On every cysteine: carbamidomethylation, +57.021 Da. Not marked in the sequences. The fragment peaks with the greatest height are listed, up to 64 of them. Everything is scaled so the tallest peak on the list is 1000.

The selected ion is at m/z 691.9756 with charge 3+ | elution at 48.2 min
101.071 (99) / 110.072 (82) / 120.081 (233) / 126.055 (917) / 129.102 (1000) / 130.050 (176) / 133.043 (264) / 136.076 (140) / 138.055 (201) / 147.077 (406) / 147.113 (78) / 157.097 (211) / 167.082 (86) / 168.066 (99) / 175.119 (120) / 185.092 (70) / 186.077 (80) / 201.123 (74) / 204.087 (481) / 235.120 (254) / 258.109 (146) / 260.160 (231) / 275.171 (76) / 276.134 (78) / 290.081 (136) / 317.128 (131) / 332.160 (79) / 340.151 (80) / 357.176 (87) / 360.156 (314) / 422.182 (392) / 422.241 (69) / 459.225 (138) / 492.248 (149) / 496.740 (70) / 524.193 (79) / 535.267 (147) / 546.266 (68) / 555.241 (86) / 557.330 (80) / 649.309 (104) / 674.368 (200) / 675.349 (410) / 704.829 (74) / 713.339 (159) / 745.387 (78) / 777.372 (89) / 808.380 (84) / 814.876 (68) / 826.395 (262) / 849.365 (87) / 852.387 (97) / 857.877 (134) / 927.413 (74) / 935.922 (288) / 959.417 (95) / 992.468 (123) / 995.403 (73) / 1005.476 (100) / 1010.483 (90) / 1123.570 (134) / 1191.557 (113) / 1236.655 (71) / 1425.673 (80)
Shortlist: no peptide assigned
Neutral mass: 2072.905 Da

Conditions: Species in the dataset: Homo sapiens and Mus musculus. The proteins underwent trypsin digestion. Ions fragmented via HCD.